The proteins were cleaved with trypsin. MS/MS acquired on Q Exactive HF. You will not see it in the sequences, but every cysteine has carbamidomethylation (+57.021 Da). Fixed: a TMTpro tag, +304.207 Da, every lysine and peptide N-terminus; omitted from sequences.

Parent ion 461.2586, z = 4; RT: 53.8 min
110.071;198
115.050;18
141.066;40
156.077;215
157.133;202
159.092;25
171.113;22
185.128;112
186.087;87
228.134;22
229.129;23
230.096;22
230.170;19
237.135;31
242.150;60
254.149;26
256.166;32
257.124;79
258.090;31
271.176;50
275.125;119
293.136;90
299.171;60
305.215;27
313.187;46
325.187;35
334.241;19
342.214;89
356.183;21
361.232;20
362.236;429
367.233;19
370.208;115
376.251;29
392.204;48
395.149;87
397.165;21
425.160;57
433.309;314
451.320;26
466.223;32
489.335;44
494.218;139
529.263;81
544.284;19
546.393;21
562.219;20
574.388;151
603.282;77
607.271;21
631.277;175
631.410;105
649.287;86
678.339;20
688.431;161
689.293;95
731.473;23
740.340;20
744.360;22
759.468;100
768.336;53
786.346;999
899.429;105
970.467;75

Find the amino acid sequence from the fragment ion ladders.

For precursor m/z 461.2586 and charge 4+: neutral mass 1841.005 Da.

y series from the C-terminal end, starting value H2O + H+ (19.018):
y1 156.077: +137.059 = H
y2 293.136: +137.059 = H
y3 392.204: +99.068 = V
y4 529.263: +137.059 = H
y5 689.293: +160.030 = C(+57.02)
y6 786.346: +97.053 = P
y7 899.429: +113.083 = L/I
y8 970.467: +71.038 = A
From the final y ion to the whole peptide (MH+): 871.55 = an unresolved gap

b ions: N-terminus first, starting mass one proton (1.007):
b1 362.236: +361.229 = G with the terminal +304.21
b3 574.388: +212.152 = a gap (could be L/I + V, in either order)
b4 631.410: +57.022 = G
b5 688.431: +57.021 = G
b6 759.468: +71.037 = A

From b 759.468, y 970.467 and the neutral mass: 113.08 = L/I

These singly charged ions give only part of the sequence: G{212.152}GGALALPCHVHH. Any L could be I.

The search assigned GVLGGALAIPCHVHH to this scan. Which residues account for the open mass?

212.152 Da is VL, whose residues add up to 212.152.
Calculated mass 1841.005 Da; observed 1841.005 Da.

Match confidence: secure
Peak labels:
786.346 y6
362.236 b1
433.309 a2
156.077 y1
157.133 AL-CO internal
110.071 H immonium
631.277 PCHVH internal
688.431 b5
574.388 b3
494.218 PCHV internal
275.125 y2-H2O
185.128 AL internal
631.410 b4
899.429 y7
759.468 b6
689.293 y5
293.136 y2
395.149 PCH internal
186.087 GGA internal
529.263 y4
970.467 y8
242.150 GAL internal
299.171 LGGA internal
392.204 y3
313.187 GALA internal
256.166 ALA internal
258.090 PC internal
237.135 HV internal
305.215 tag ion
731.473 a6
228.134 LGG internal
171.113 LG internal
230.096 PC-CO internal
546.393 a3
397.165 CHV internal
334.241 a1
115.050 GG internal